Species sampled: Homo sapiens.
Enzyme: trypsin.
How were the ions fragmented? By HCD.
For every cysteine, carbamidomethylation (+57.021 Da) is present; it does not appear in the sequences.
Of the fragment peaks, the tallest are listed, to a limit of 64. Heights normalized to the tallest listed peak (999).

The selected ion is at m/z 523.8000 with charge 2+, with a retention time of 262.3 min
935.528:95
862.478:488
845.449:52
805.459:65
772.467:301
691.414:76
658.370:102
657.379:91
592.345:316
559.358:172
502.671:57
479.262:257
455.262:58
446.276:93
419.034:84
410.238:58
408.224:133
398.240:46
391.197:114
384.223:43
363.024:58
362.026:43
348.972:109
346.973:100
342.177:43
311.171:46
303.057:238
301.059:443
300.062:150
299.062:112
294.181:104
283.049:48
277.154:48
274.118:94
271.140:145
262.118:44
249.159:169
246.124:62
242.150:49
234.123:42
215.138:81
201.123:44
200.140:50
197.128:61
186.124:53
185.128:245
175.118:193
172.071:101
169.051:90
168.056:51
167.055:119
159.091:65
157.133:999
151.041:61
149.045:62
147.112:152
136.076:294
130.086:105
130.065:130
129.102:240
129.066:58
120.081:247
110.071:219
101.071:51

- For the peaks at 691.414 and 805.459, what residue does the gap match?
  The interval measures 114.045 and matches asparagine (N), residue mass 114.043.

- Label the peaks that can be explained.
  147.112 = y1 | 294.181 = y2 | 408.224 = y3 | 479.262 = y4 | 592.345 = y5 | 691.414 = y6 | 805.459 = y7 | 862.478 = y8 | 185.128 = b2 | 242.150 = b3 | 455.262 = b5 | 129.102 = y1-H2O | 130.086 = y1-NH3 | 277.154 = y2-NH3 | 391.197 = y3-NH3 | 845.449 = y8-NH3 | 157.133 = a2 | 172.071 = int. GN | 234.123 = int. NF-CO | 262.118 = int. NF | 271.140 = int. GNV | 384.223 = int. IGNV | 398.240 = int. NVIA | 120.081 = imm F

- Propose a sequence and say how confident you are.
  * AIGNVIANFK: probable

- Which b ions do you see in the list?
  b2, b3 and b5.